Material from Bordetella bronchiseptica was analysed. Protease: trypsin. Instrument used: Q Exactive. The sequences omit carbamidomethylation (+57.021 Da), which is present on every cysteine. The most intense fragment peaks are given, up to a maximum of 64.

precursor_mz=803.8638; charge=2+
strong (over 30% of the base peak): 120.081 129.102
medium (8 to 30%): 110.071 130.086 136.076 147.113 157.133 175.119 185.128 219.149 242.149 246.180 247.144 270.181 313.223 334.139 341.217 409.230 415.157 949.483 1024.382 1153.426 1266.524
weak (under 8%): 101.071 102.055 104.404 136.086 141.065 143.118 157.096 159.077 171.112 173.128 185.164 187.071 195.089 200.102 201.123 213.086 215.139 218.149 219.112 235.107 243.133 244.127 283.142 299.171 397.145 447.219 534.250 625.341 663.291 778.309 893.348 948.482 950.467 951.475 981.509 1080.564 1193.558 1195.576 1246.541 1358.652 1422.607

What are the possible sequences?
AIGVLEMDDESGGDAK
P(correct): 99%

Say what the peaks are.
147.113 (y(1) +K); 218.149 (y(2) +A); 447.219 (y(5) +GGD); 534.250 (y(6) +S); 663.291 (y(7) +E); 893.348 (y(9) +DD); 1024.382 (y(10) +M); 1153.426 (y(11) +E); 1266.524 (y(12) +L); 1422.607 (y(14) +GV); 185.128 (b(2) +AI); 242.149 (b(3) +G); 341.217 (b(4) +V); 129.102 (y(1)-H2O); 130.086 (y(1)-NH3); 201.123 (y(2)-NH3); 157.133 (a(2)); 313.223 (a(4)); 270.181 (int IGV); 102.055 (immonium E)

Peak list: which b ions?
b2, b3 and b4.

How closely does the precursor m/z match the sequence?
The m/z calculates to 803.8669, so the error is -3.8 ppm.

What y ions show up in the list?
y1, y2, y5, y6, y7, y9, y10, y11, y12 and y14.